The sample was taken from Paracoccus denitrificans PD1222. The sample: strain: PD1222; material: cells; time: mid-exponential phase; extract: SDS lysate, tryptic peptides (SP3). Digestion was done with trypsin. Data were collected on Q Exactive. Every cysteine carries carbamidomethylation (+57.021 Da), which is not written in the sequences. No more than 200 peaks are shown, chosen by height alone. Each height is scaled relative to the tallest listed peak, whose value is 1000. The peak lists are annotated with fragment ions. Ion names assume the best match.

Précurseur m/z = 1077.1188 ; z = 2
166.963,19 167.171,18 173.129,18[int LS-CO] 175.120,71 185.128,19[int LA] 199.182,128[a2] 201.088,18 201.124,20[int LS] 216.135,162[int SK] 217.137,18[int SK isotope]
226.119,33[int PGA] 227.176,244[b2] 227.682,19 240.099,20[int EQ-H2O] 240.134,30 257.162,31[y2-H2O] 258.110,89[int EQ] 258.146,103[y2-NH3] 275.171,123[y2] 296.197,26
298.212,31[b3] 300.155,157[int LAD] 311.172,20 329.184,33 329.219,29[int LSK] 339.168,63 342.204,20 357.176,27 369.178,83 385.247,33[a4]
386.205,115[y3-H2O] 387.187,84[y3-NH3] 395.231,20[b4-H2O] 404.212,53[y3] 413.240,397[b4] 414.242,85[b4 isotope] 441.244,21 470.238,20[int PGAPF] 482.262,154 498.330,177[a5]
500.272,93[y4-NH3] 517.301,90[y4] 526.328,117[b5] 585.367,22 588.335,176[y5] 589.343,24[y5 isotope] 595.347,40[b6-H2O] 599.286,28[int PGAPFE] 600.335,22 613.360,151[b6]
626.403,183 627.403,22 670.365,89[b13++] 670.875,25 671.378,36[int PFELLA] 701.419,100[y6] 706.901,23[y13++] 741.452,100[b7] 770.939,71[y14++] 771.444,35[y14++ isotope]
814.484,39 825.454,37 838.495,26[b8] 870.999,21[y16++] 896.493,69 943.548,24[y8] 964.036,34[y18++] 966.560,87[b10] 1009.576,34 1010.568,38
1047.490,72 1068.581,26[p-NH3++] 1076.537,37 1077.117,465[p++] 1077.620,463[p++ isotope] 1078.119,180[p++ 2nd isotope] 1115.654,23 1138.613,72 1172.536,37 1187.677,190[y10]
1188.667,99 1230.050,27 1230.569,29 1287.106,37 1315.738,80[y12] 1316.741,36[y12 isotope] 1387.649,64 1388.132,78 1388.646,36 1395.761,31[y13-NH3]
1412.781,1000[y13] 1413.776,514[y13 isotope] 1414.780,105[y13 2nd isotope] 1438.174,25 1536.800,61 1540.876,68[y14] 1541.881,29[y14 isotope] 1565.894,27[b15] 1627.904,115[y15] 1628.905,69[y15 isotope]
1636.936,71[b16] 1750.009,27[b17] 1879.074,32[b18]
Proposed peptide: LLADLSKPGAPFELLALEQK
Posterior probability: 99%
Competing matches: none in contention
Formula: C100H165N23O29; Calculated mass: 2152.2144 Da; Intensity explained: 80%; Cleavages seen: 15 of 19; Protein match: Ancillary SecYEG translocon subunit/Cell division coordinator CpoB TPR domain-containing protein (Pden_2425, A1B4R8); Observed mass: 2152.223 Da